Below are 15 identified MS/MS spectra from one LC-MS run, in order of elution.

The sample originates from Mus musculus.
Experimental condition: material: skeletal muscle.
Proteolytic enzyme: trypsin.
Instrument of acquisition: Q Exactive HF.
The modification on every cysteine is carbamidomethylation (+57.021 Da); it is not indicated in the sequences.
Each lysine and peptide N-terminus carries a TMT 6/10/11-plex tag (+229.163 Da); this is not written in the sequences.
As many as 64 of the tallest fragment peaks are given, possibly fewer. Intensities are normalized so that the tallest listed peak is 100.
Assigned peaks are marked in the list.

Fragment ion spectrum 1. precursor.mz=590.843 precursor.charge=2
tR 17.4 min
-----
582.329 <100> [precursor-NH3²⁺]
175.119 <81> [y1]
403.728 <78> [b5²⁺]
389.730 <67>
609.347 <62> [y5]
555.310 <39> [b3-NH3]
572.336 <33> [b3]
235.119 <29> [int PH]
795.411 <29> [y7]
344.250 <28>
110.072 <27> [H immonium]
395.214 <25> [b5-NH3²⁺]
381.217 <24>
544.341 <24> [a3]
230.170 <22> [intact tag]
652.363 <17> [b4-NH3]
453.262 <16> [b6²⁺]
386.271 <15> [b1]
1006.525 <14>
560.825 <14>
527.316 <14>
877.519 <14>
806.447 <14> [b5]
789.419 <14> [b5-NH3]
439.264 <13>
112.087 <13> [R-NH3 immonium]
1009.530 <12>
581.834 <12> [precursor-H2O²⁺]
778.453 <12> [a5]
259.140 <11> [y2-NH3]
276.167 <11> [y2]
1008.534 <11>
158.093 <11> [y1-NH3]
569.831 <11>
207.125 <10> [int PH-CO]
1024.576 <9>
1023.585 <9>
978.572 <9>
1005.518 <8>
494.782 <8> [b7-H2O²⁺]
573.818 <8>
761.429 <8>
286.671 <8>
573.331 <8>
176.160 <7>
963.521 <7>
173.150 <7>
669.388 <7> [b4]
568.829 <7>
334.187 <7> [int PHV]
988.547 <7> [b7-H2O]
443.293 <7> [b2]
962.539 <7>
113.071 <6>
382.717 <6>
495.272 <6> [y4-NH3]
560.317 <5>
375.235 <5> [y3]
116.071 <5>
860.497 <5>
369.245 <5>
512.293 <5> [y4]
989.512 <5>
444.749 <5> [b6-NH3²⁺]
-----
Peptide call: RGEPHVTR (0.99)
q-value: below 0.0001

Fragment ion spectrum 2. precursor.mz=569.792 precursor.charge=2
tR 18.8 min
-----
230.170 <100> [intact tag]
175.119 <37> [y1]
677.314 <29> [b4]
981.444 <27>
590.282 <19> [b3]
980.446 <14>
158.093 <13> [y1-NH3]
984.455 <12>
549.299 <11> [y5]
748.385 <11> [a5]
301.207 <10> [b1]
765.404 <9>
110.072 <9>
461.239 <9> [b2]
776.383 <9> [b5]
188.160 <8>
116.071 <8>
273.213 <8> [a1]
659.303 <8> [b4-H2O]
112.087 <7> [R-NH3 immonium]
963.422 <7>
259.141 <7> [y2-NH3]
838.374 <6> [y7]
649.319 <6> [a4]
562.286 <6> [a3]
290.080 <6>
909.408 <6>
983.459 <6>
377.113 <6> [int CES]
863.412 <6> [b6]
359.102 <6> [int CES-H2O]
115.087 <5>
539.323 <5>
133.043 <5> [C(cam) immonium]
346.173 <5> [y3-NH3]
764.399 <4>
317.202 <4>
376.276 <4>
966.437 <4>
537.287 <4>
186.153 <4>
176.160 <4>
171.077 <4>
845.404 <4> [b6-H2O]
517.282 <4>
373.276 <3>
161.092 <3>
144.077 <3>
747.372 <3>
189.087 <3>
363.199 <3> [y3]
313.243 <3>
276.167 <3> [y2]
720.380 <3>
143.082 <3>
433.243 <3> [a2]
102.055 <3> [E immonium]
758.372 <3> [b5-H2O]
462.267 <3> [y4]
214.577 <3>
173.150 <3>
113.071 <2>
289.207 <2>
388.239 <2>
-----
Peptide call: ACESVSTR (0.99)
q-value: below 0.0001

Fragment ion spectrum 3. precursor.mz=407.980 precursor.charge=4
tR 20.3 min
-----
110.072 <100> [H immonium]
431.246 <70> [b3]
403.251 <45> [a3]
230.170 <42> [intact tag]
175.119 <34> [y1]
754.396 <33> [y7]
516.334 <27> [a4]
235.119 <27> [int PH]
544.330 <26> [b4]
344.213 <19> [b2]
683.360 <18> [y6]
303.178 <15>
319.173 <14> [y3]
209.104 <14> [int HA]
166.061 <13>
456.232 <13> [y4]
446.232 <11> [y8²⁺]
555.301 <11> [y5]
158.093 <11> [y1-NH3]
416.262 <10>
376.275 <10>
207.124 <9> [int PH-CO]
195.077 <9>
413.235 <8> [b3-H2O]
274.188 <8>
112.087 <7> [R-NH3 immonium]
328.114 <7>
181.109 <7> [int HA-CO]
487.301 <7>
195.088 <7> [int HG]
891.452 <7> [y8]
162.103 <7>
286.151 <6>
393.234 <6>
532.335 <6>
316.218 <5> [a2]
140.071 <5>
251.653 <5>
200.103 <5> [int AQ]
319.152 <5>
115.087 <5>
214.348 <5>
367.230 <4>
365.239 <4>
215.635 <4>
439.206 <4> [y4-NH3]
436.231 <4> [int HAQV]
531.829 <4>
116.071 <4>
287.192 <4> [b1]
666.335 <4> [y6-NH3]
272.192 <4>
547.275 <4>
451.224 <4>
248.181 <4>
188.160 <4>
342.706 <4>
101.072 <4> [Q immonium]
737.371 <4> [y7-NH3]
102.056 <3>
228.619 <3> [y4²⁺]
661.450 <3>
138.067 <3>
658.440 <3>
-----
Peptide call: GGSLPPHAQVHGSR (0.90)
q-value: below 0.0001

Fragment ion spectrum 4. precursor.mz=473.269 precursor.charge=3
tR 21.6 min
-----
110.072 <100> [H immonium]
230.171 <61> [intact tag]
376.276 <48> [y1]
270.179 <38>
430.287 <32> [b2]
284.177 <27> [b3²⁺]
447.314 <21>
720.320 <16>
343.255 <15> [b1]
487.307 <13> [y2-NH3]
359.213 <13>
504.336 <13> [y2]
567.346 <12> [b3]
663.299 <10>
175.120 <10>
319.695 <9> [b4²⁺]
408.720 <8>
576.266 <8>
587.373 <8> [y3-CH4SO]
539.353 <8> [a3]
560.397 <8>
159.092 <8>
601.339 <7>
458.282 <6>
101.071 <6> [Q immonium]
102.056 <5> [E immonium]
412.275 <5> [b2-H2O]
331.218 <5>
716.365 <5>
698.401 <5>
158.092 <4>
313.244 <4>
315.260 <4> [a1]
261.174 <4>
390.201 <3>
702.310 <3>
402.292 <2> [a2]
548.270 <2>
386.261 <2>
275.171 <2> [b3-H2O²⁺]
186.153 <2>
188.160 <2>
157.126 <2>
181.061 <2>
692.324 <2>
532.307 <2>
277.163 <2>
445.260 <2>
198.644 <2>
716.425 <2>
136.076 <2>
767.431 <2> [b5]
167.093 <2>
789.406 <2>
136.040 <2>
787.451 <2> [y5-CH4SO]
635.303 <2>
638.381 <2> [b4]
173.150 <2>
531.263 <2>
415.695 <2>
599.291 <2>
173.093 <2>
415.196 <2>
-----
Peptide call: LSHAEM[Oxidation]QK (0.99)
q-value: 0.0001

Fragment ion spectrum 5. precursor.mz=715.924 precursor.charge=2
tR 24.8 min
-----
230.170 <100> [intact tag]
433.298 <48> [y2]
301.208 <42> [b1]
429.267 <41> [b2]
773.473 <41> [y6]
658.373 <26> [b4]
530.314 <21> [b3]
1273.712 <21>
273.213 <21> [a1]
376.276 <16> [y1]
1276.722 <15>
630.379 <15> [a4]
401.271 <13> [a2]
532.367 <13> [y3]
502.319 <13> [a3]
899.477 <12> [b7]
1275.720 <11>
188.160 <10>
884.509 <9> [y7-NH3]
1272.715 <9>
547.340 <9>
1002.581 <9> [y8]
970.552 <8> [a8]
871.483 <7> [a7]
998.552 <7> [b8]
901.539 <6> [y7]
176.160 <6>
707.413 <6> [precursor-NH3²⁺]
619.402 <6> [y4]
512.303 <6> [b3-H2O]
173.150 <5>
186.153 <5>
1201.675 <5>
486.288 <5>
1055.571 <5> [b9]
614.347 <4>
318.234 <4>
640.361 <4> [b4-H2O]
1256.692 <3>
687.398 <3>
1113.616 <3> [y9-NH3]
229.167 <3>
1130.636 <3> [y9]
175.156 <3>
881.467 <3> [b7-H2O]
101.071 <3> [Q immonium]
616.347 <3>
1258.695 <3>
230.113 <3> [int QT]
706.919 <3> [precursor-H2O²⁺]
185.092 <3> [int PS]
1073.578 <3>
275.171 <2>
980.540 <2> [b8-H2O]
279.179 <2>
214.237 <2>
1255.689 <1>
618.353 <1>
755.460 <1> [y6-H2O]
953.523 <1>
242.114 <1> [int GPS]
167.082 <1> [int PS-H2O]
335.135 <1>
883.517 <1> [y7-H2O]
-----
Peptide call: AQTQGPSVGK (0.98)
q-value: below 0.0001

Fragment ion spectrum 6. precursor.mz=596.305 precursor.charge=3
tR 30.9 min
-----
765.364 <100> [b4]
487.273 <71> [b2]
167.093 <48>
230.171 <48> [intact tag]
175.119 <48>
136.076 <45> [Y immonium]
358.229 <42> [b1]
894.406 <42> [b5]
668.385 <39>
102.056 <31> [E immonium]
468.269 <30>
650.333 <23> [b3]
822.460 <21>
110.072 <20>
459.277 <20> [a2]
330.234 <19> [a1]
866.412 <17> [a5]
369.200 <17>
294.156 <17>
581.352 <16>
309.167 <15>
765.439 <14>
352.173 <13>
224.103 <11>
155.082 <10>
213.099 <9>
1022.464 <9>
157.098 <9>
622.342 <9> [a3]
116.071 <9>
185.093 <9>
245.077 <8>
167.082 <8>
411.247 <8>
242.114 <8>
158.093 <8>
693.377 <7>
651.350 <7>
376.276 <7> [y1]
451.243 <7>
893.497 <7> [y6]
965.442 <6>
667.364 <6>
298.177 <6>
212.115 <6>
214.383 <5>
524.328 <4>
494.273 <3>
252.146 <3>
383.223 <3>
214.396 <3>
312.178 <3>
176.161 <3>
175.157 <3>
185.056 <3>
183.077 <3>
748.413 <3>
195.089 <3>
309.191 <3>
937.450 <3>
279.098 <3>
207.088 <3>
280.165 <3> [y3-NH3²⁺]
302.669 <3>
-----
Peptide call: QEYDEM[Oxidation]VAEAK (0.95)
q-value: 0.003

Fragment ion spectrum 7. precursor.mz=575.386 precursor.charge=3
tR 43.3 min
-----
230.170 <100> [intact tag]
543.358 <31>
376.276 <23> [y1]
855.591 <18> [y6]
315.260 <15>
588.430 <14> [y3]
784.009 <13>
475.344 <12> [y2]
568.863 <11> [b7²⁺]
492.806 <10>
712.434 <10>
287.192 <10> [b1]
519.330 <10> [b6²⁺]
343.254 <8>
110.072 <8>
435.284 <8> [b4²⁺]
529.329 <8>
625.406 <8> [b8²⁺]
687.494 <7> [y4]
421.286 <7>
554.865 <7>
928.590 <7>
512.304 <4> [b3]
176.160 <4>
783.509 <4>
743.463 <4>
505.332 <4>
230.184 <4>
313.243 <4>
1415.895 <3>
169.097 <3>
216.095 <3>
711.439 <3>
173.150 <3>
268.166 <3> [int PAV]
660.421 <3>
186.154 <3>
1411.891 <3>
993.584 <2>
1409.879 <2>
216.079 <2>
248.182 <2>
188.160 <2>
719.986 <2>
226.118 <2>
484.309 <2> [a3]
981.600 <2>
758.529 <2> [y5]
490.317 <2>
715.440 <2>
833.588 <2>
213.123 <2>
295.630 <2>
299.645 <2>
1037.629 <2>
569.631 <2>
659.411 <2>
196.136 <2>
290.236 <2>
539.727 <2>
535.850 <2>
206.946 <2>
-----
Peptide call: GPQKPAVLVK (0.99)
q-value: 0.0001

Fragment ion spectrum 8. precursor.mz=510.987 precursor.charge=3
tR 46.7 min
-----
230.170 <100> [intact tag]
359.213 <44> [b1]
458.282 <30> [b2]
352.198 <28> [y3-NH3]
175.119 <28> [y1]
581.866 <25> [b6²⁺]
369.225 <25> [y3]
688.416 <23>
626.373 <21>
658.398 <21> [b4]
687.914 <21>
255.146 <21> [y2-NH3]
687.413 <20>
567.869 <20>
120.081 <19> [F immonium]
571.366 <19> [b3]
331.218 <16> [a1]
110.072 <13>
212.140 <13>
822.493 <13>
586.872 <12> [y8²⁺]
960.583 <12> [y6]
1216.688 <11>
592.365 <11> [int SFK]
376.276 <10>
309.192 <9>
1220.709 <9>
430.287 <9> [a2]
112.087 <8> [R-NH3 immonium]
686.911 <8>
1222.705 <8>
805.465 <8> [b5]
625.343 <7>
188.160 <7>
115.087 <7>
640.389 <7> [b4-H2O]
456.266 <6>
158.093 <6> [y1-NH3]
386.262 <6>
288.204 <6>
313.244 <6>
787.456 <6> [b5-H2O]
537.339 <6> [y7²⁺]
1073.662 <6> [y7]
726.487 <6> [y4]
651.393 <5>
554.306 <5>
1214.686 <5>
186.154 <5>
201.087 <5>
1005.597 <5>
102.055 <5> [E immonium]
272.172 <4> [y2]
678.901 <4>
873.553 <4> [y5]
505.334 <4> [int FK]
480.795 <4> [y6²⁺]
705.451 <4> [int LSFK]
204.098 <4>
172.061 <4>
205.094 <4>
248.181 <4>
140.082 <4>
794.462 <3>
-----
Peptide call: EVLSFKPPR (0.99)
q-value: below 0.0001
Probably co-isolated: EPLGPALAHELR/3 at m/z 511.30, with 288.204 is y2, 456.266 is b2, 554.306 is y4, 625.343 is y5, 626.373 is b4, 794.462 is b6

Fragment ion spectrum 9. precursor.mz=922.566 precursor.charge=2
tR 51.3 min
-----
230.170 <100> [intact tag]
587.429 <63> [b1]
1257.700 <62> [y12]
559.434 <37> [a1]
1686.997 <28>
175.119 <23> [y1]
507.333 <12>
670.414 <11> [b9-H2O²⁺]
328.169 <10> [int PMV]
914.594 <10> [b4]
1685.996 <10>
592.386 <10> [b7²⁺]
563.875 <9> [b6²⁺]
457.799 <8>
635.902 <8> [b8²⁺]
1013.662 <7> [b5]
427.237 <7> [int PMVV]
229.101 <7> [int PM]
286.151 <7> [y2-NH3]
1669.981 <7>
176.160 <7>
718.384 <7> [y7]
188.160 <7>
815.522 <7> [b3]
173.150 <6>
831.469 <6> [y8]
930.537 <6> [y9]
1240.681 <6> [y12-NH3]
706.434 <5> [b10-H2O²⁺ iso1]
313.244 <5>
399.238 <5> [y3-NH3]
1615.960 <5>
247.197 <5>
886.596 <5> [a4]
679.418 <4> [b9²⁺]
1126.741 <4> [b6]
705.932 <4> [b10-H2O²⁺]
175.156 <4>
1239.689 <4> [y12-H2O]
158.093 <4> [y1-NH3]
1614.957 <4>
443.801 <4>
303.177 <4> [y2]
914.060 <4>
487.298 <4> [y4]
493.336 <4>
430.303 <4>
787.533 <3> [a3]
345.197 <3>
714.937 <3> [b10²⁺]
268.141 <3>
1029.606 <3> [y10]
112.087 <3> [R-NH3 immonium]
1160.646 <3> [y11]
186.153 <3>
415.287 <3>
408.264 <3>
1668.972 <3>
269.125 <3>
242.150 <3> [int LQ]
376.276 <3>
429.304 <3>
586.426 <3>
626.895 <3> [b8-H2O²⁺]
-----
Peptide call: KPMVVLGSSALQR (0.99)
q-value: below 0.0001

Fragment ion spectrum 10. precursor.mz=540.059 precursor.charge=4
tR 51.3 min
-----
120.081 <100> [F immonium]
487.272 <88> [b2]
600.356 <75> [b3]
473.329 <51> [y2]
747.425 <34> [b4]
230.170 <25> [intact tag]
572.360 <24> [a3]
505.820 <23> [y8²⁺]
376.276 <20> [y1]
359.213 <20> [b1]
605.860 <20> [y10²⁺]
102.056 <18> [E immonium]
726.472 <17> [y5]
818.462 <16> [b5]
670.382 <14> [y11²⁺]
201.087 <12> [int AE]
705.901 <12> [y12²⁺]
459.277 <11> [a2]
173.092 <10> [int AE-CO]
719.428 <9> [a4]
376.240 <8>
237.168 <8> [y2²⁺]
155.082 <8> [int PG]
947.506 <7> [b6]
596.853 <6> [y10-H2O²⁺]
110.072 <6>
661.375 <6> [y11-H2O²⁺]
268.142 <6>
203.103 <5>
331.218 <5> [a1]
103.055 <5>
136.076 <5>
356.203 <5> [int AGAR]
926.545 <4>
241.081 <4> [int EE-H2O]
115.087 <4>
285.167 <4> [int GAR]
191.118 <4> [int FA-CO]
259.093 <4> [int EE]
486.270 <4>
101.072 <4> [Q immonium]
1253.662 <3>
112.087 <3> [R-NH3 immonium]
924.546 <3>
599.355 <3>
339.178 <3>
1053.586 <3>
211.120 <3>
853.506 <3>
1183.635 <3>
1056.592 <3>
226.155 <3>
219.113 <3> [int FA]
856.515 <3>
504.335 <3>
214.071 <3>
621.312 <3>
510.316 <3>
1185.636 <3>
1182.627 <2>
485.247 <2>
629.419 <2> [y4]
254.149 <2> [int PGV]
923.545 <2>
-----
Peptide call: EQLFAEEAGARPGVPK (0.99)
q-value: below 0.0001

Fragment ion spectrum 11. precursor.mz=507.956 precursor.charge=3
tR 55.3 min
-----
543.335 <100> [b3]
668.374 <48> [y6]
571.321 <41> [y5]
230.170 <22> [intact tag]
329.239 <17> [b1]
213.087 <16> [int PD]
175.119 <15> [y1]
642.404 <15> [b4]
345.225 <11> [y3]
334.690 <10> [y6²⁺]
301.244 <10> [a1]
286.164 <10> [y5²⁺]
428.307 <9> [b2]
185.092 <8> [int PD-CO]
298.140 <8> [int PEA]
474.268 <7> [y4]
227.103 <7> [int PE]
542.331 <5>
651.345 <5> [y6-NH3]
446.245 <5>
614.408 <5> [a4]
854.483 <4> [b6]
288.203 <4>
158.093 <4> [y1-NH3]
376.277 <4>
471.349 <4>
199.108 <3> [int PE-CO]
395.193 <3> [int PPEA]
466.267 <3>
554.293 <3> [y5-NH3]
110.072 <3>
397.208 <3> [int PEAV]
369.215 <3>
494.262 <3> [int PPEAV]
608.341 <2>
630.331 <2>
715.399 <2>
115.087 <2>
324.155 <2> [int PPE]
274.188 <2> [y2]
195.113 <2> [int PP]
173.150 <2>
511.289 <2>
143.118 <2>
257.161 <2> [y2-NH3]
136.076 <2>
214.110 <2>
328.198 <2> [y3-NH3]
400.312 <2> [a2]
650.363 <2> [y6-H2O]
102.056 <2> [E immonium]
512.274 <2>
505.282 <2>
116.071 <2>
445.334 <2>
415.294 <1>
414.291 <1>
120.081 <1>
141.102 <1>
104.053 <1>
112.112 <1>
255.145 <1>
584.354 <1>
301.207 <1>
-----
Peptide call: VVDVPDPPEAVR (0.99)
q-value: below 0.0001

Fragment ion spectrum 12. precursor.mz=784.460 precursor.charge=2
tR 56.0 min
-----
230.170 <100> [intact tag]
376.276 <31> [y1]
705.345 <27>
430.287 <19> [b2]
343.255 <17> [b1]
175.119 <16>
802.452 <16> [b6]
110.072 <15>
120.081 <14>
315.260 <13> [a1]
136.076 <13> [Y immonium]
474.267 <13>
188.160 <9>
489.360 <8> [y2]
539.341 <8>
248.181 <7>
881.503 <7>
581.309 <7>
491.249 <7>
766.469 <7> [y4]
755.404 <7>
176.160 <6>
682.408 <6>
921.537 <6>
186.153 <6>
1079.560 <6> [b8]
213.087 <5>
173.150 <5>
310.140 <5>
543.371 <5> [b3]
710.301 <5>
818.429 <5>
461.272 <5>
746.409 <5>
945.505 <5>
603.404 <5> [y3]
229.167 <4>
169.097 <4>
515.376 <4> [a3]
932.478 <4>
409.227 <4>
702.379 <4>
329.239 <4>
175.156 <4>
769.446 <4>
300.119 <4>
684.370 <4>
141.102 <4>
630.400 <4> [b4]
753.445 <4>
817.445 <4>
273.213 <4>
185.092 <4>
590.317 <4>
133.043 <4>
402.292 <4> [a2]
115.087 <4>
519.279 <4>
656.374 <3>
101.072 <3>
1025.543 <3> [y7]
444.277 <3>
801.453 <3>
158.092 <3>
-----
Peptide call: LSISGDYNLK (0.99)
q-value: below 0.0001

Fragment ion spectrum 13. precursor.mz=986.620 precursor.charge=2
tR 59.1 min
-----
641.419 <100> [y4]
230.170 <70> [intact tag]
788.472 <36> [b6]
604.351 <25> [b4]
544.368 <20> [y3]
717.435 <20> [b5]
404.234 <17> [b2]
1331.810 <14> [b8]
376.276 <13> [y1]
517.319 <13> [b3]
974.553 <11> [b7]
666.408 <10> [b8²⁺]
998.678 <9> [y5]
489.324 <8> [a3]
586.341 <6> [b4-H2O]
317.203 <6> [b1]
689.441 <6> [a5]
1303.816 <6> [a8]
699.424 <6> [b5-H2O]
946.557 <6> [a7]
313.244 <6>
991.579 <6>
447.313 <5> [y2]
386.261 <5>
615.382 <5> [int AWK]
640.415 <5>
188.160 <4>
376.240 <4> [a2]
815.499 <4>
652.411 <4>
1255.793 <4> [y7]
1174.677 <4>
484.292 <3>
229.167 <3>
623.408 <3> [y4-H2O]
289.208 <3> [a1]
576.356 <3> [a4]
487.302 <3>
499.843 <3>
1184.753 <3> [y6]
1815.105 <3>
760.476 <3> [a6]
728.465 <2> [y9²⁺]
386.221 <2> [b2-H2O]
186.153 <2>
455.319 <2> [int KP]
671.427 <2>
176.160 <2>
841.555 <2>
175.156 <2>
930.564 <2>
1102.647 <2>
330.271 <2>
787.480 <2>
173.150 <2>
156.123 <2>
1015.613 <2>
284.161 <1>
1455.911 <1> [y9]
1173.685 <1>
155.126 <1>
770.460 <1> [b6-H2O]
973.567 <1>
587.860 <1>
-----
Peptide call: SSISLAWKPPAK (0.99)
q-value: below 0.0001

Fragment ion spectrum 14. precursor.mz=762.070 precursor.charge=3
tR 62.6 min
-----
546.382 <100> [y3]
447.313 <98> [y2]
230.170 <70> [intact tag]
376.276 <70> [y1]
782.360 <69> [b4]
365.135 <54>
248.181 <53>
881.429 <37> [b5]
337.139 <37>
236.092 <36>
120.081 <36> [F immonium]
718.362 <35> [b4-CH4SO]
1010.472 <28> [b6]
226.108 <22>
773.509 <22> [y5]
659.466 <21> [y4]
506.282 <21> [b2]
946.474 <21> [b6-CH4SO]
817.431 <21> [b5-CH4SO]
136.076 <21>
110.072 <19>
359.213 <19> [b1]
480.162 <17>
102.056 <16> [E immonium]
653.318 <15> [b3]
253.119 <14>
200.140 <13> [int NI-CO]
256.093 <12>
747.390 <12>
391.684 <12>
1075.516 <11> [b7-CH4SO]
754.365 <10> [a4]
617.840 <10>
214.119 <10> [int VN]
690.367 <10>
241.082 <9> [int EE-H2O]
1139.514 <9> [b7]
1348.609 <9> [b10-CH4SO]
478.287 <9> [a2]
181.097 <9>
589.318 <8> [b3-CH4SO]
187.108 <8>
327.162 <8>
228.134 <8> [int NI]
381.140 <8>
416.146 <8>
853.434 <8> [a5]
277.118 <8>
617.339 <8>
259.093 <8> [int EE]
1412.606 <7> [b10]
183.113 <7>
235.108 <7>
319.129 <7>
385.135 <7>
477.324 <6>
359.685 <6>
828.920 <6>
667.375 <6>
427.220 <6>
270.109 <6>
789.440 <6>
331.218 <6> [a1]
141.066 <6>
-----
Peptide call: EFM[Oxidation]EVEEGTDVNIVAK (0.99)
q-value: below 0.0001

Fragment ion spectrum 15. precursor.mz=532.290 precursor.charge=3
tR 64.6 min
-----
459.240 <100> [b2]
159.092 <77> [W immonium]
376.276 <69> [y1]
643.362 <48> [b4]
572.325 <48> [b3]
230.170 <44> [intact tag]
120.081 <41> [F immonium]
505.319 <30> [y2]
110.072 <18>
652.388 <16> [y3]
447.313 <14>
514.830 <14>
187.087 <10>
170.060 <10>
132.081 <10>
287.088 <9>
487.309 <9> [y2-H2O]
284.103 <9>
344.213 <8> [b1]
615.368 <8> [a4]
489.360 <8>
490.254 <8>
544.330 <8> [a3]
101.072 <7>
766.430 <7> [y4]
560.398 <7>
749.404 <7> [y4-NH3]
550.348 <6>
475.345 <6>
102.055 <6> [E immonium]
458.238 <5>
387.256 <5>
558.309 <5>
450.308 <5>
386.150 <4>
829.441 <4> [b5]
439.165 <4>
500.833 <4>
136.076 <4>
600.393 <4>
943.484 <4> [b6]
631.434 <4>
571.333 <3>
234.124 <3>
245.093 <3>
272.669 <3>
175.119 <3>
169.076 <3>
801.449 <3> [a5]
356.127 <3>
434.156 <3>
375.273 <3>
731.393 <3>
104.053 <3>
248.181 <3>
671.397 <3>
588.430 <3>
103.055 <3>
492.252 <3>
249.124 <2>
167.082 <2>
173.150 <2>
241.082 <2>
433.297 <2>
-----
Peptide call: NDIAWNFEK (0.90)
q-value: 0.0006